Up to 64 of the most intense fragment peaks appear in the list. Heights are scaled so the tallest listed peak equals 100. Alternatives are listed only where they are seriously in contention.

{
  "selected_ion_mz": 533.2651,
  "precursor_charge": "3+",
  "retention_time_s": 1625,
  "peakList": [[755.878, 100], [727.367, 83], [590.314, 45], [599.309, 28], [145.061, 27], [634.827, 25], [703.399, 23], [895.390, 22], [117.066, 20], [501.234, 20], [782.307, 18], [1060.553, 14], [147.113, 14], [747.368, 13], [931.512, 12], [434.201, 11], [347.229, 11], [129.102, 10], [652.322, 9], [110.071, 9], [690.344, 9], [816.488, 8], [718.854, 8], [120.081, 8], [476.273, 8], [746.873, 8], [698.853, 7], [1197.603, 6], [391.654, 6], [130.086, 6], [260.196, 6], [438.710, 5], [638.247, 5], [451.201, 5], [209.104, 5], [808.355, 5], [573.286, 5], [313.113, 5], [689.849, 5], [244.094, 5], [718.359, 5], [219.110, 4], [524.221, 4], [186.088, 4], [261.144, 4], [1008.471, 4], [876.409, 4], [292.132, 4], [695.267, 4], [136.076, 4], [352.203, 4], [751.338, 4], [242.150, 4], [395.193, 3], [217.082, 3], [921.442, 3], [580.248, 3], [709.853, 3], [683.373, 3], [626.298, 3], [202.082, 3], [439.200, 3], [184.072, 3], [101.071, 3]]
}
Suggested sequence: SGGQAHEDLLNESIK (99%)
Calculated mass: 1596.7744 Da
Matched intensity: 82%
Bond coverage: 14 of 14
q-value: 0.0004
Fragment ions: y1 147.113, y2 260.196, y3 347.229, y4 476.273, y5 590.314, y6 703.399, y6^2 352.203, y7 816.488, y8 931.512, y9 1060.553, y10 1197.603, y10^2 599.309, y11^2 634.827, y12^2 698.853, y13^2 727.367, y14^2 755.878, b2 145.061, b3 202.082, b8 782.307, b8^2 391.654, b9 895.390, b10 1008.471, y1-H2O 129.102, y1-NH3 130.086, y5-NH3 573.286, y12-H2O^2 689.849, y12-NH3^2 690.344, y13-H2O^2 718.359, y13-NH3^2 718.854, y14-H2O^2 746.873, y14-NH3^2 747.368, b3-H2O 184.072, b4-NH3 313.113, a2 117.066, int(GQ) 186.088, int(AH) 209.104, int(ES) 217.082, int(NE) 244.094, Imm-Q 101.071, Imm-H 110.071

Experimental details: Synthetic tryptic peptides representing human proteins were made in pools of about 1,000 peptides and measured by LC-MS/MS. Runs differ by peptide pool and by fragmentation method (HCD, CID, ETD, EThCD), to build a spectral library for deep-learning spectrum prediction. Sample conditions: run type: standard; material: synthetic tryptic peptide pool. MS/MS on Orbitrap Fusion ETD, fragmentation by HCD. The sample consists of synthetic peptides.